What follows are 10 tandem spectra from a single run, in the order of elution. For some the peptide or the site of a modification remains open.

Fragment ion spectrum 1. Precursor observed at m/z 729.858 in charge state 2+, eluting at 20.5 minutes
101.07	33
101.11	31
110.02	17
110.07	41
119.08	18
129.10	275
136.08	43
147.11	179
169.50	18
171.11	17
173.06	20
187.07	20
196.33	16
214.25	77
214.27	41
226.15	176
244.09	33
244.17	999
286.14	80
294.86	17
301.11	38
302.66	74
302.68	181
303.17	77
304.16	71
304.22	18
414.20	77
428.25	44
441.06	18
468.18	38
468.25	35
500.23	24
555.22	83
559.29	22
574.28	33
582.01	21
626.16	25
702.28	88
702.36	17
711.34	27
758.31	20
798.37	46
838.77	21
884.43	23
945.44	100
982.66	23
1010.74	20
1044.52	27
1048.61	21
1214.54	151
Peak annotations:
| m/z | ion |
|---|---|
| 147.11 | y1 +K |
| 244.17 | y2 +P |
| 574.28 | y5 +QSD |
| 711.34 | y6 +H |
| 798.37 | y7 +S |
| 945.44 | y8 +F |
| 171.11 | b2 +LG |
| 286.14 | b3 +D |
| 414.20 | b4 +Q |
| 884.43 | b8 |
| 1214.54 | b11 +QSD |
| 129.10 | y1-18 |
| 226.15 | y2-18 |
| 173.06 | internal-GD |
| 244.09 | internal-DQ |
| 301.11 | internal-GDQ |
| 468.18 | internal-HQSD |
| 101.07 | immonium Q |
| 101.11 | immonium K |
| 110.07 | immonium H |
Interpretation: LGDQVFSHQSDPK as its M+1 isotope
Confidence: 0.99
Molecular formula: C63H96N18O22

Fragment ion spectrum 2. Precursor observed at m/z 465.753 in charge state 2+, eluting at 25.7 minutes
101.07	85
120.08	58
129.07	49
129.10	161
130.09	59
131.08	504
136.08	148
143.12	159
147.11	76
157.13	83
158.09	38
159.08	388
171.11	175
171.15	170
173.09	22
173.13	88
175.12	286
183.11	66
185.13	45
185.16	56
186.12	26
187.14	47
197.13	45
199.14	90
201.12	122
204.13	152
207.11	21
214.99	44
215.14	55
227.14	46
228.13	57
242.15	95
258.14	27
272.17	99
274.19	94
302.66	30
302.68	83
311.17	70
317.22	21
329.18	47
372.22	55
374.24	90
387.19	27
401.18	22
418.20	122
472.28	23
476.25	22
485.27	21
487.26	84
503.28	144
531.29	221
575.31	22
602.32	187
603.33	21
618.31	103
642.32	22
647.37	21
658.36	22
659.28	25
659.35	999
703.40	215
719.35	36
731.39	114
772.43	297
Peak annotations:
| m/z | ion |
|---|---|
| 175.12 | y1 +R |
| 418.20 | y3 +QN[Deamidated] |
| 531.29 | y4 +I |
| 602.32 | y5 +A |
| 659.35 | y6 +G |
| 772.43 | y7 +L |
| 159.08 | b2 +SA |
| 329.18 | b4 +LG |
| 158.09 | y1-17 |
| 401.18 | y3-17 |
| 642.32 | y6-17 |
| 311.17 | b4-18 |
| 131.08 | a2 |
| 129.07 | internal-GA |
| 143.12 | internal-LG-28 |
| 157.13 | internal-AL-28 |
| 171.11 | internal-LG |
| 185.13 | internal-AL |
| 242.15 | internal-IQ |
| 101.07 | immonium Q |
Interpretation: SALGAIQN[Deamidated]R
Confidence: 0.80
Other possibilities: SALGAIQ[Deamidated]NR [0.20]
The site of the modification is ambiguous.

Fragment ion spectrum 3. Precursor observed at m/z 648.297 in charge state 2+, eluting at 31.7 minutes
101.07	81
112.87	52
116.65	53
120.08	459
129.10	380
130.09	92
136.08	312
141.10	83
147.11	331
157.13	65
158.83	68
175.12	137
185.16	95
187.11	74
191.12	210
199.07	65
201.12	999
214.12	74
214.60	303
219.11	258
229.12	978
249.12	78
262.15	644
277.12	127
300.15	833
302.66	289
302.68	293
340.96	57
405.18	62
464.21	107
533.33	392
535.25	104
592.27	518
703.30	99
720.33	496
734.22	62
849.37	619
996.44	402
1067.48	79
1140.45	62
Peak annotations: nothing assigned
Interpretation: unidentified

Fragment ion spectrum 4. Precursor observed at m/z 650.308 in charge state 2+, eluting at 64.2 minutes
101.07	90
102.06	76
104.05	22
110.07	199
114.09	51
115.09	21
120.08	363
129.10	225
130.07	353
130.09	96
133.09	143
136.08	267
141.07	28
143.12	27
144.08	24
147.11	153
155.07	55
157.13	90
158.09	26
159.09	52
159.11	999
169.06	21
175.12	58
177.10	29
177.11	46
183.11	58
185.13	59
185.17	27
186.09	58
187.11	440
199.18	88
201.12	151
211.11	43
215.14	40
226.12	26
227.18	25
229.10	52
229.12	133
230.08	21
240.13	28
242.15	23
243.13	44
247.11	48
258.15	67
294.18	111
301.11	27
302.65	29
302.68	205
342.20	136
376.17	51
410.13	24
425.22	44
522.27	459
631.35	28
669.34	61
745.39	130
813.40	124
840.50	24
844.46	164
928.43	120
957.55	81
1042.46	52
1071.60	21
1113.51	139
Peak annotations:
| m/z | ion |
|---|---|
| 147.11 | y1 +K |
| 294.18 | y2 +F |
| 425.22 | y3 +M |
| 522.27 | y4 +P |
| 669.34 | y5 +F |
| 813.40 | y7 +GS |
| 928.43 | y8 +D |
| 1042.46 | y9 +N |
| 1113.51 | y10 +A |
| 187.11 | b2 +SV |
| 258.15 | b3 +A |
| 129.10 | y1-18 |
| 130.09 | y1-17 |
| 240.13 | b3-18 |
| 159.11 | a2 |
| 158.09 | internal-AN-28 |
| 186.09 | internal-AN |
| 229.10 | internal-PM |
| 230.08 | internal-ND |
| 301.11 | internal-AND |
| 376.17 | internal-FPM |
| 104.05 | immonium M |
| 120.08 | immonium F |
Interpretation: SVANDGSFPMFK
Confidence: 0.75

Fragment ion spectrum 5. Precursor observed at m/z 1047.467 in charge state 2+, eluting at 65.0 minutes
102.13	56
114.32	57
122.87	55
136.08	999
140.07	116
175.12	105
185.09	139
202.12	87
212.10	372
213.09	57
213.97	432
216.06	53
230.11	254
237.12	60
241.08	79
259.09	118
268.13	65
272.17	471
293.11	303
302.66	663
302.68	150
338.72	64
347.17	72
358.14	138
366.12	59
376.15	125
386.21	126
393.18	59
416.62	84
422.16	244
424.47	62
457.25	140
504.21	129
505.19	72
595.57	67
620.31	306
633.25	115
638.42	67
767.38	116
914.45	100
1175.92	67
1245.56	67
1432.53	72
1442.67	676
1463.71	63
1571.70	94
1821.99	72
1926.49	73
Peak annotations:
| m/z | ion |
|---|---|
| 175.12 | y1 +R |
| 272.17 | y2 +P |
| 386.21 | y3 +N |
| 457.25 | y4 +A |
| 620.31 | y5 +Y |
| 767.38 | y6 +F |
| 914.45 | y7 +F |
| 1442.67 | y12 |
| 1571.70 | y13 +E |
| 230.11 | b2 +QT |
| 393.18 | b3 +Y |
| 212.10 | b2-18 |
| 213.09 | b2-17 |
| 376.15 | b3-17 |
| 504.21 | b4-18 |
| 505.19 | b4-17 |
| 633.25 | b5-18 |
| 202.12 | a2 |
| 241.08 | internal-EE-18 |
| 259.09 | internal-EE |
| 293.11 | internal-YE |
| 422.16 | internal-YEE |
| 136.08 | immonium Y |
Interpretation: QTYEEPTSNEFFYANPR as its M+1 isotope
Confidence: 0.99
Molecular formula: C94H129N23O32

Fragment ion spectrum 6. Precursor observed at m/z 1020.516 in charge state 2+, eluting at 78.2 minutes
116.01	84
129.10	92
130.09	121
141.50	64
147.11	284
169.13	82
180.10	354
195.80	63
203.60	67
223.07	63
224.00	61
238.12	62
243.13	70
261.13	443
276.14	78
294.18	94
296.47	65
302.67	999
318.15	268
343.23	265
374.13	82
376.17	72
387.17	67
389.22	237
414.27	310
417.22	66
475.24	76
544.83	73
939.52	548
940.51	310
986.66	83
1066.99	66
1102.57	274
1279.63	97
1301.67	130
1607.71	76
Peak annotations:
| m/z | ion |
|---|---|
| 147.11 | y1 +K |
| 343.23 | y3 +PV |
| 414.27 | y4 +A |
| 939.52 | y9 |
| 1102.57 | y10 +Y |
| 1301.67 | y12 +AQ |
| 261.13 | b2 +LM[Oxidation] |
| 318.15 | b3 +G |
| 417.22 | b4 +V |
| 129.10 | y1-18 |
| 130.09 | y1-17 |
| 389.22 | a4 |
Interpretation: LM[Oxidation]GVSSFAQYPEEGIAPVK as its M+1 isotope
Confidence: 0.99
Molecular formula: C92H143N21O29S

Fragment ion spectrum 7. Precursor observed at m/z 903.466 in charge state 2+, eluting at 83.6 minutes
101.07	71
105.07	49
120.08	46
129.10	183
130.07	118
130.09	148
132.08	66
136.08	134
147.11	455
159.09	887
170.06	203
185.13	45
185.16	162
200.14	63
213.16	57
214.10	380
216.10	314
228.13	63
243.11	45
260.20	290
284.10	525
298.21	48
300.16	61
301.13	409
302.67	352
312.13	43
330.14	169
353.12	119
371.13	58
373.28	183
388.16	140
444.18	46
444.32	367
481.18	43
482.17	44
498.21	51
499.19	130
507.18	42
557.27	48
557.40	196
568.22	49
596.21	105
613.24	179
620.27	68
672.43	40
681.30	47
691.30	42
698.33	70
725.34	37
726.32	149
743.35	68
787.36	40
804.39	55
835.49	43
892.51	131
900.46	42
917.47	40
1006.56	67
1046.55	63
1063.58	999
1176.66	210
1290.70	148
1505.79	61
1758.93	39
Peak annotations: nothing assigned
Interpretation: no peptide assigned

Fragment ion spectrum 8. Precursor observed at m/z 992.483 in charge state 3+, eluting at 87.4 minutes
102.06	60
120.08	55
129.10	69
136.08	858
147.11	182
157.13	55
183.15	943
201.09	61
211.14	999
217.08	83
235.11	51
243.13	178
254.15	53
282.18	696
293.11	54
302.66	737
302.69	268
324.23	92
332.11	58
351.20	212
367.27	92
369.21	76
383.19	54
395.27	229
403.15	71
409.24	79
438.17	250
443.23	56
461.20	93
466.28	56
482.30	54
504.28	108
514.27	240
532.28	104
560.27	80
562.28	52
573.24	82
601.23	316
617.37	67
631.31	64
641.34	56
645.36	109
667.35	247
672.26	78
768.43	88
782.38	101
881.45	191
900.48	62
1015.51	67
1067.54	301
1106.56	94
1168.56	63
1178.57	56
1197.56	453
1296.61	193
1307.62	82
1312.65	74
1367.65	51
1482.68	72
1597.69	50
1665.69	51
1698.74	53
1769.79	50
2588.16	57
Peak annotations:
| m/z | ion |
|---|---|
| 147.11 | y1 +K |
| 466.28 | y3 +YR |
| 667.35 | y5 +NS |
| 782.38 | y6 +D |
| 881.45 | y7 +V |
| 1197.56 | y10 +SND |
| 1296.61 | y11 +V |
| 1367.65 | y12 +A |
| 1482.68 | y13 +D |
| 1698.74 | y15 +TD |
| 1769.79 | y16 +A |
| 211.14 | b2 +IP |
| 324.23 | b3 +I |
| 395.27 | b4 +A |
| 482.30 | b5 +S |
| 645.36 | b6 +Y |
| 129.10 | y1-18 |
| 183.15 | a2 |
| 367.27 | a4 |
| 617.37 | a6 |
| 217.08 | internal-SE |
| 235.11 | internal-FS |
| 282.18 | internal-PIA |
| 332.11 | internal-TDD |
| 369.21 | internal-PIAS |
| 403.15 | internal-ATDD |
| 461.20 | internal-PFSE |
| 532.28 | internal-PIASY |
| 560.27 | internal-PFSEV |
| 631.31 | internal-PFSEVA |
| 102.06 | immonium E |
| 120.08 | immonium F |
| 136.08 | immonium Y |
Interpretation: IPIASYPFSEVATDDAVSNDVDNSYRK as its M+2 isotope
Confidence: 0.99
Molecular formula: C130H197N33O47

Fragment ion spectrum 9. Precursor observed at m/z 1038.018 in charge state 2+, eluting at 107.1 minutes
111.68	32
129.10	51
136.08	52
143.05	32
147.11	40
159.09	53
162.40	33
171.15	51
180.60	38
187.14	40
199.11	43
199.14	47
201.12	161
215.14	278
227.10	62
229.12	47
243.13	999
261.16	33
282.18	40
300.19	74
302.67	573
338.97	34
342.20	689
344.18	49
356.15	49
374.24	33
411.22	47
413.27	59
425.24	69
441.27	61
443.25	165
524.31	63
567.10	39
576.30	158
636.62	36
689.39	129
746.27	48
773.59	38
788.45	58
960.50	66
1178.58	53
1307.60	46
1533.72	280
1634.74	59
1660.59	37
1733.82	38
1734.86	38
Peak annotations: nothing assigned
Interpretation: unidentified

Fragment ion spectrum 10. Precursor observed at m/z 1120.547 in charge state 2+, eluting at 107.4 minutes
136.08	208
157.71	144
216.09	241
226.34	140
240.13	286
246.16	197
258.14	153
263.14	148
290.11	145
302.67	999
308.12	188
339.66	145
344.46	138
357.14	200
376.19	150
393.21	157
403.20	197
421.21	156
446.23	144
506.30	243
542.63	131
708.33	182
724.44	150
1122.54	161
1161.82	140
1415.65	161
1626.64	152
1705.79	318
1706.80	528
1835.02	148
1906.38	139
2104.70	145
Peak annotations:
| m/z | ion |
|---|---|
| 246.16 | y2 +AR |
| 446.23 | y4 +AE |
| 708.33 | y6 +FD |
| 1122.54 | y10 |
| 1706.80 | y16 |
| 308.12 | b3 +YGS |
| 421.21 | b4 +L |
| 290.11 | b3-18 |
| 403.20 | b4-18 |
| 1415.65 | b14-18 |
| 393.21 | a4 |
| 240.13 | internal-GSL-18 |
| 258.14 | internal-GSL |
| 357.14 | internal-PGSD |
| 376.19 | internal-EVF |
| 136.08 | immonium Y |
Interpretation: YGSLLPGSDN[Deamidated]LSVEVFDAEAR
Confidence: 0.75
Other possibilities: YGSLLPGSDNLSVEVFDAEAR as its M+1 isotope [0.15]
Either deamidation, or the instrument picked a heavier isotope.

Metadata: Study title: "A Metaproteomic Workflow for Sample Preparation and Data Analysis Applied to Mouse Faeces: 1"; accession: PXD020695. Faecal microbial cells extracted in phosphate/Tween buffer, SDS lysis with bead beating, acetone/methanol precipitation, LysC/trypsin digestion, C18 StageTips; EASY-nLC 1200 with 20 cm C18 column, 113 min gradient, Q Exactive HF top-12 DDA with HCD. Experimental condition: organism: mouse gut metagenome; material: faeces. Proteolysis: trypsin. The fragmentation method was HCD, and the measurements were made on Q Exactive HF.